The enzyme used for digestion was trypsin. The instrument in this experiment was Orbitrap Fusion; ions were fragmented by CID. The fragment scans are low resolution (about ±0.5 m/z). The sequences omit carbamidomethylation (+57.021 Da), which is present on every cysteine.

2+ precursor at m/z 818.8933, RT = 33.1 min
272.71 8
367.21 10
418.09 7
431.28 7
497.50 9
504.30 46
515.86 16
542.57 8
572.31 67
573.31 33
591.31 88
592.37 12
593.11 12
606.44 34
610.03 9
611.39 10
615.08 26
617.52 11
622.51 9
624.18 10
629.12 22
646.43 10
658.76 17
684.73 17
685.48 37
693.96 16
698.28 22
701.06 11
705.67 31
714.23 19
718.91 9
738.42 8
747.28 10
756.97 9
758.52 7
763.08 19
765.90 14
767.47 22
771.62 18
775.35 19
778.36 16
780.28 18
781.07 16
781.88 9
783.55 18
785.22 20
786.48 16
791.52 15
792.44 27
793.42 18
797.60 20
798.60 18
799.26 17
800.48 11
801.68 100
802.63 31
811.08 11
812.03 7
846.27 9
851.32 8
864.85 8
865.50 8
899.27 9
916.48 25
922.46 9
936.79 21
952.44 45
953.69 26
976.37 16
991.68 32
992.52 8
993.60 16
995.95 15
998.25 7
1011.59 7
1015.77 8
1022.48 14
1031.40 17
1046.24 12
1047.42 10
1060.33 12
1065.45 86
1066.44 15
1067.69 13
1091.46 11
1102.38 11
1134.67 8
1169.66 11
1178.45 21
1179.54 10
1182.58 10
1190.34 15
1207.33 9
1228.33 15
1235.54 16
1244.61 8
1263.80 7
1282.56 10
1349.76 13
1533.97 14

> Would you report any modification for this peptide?
None.

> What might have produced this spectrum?
SYAHILSSGDESSQR
Probability correct: 99%

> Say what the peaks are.
a4 431.28, b5 572.31, b5 iso1 573.31, y5 606.44, b6 685.48, y13^2+ 693.96, y14^2+ 775.35, y7 778.36, y8 865.50, b9 916.48, y9 952.44, b10 1031.40, y10 1065.45, y10 iso1 1066.44, y11 1178.45, y11 iso1 1179.54

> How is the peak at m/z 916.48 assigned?
Peak at m/z 916.48, assigned b9: the first 9 residues (SYAHILSSG), charge 1+.

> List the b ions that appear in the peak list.
b5, b6, b9 and b10.

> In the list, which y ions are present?
y5, y7, y8, y9, y10, y11, y13 and y14.

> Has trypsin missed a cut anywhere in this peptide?
No, none.